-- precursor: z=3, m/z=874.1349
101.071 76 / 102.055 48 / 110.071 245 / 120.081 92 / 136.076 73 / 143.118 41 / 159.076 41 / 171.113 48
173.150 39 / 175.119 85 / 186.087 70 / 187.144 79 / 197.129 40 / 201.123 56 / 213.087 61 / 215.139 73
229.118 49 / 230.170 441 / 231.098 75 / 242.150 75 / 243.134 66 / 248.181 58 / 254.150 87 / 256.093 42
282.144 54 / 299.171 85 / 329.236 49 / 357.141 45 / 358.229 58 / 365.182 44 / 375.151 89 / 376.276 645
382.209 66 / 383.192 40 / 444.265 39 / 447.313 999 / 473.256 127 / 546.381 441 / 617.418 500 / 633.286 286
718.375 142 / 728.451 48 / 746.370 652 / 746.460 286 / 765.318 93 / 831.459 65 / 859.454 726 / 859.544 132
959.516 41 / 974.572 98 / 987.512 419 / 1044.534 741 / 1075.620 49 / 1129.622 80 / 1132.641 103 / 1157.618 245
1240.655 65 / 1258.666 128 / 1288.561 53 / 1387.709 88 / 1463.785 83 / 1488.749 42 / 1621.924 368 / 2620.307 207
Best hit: [TMT6plex]-QDC[Carbamidomethyl]IIQGLTETGTDLEAVAK[TMT6plex]
Confidence in the match: 99%
Other possibilities: n/a
Formula: C106[13C]8H192N26[15N]2O39S
Error: -0.1 ppm
Matched intensity: 83%
Bond coverage: 19 of 19
Source protein: eIF5-mimic protein 2 (BZW1, Q7L1Q6)
Position in protein: 33-52
Peptide ends: one end was not made by the enzyme
Stretches of unproven order: none
Labelled peaks: imm Q = 101.071; imm E = 102.055; int GL-CO = 143.118; int TG = 159.076; int GL = 171.113; int QG = 186.087; int LT-CO = 187.144; int LT-H2O = 197.129; int DL-CO = 201.123; int TE-H2O = 213.087; int LT = 215.139; int DL = 229.118; cleaved tag = 230.170; int TE = 231.098; int IQ = 242.150; int LE = 243.134; int IQG = 299.171; b1+ = 358.229; int TGTD = 375.151; y1+ = 376.276; y2+ = 447.313; b2+ = 473.256; y3+ = 546.381; y4+ = 617.418; b3+ = 633.286; a4+ = 718.375; y5-H2O+ = 728.451; b4+ = 746.370; y5+ = 746.460; a5+ = 831.459; b5+ = 859.454; y6+ = 859.544; a6+ = 959.516; y7+ = 974.572; b6+ = 987.512; b7+ = 1044.534; y8+ = 1075.620; a8+ = 1129.622; y9+ = 1132.641; b8+ = 1157.618; b9-H2O+ = 1240.655; b9+ = 1258.666; b10+ = 1387.709; y12+ = 1463.785; b11+ = 1488.749

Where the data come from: Organism(s): Homo sapiens. Sample details: material: esophageal biopsy; multiplexed: Barrett's esophagus, paired adjacent normal and non-Barrett's control biopsies. Protease used: trypsin. Instrument | Q Exactive HF-X. Fragment peaks have been charge-reduced to 1+ wherever their charge could be determined.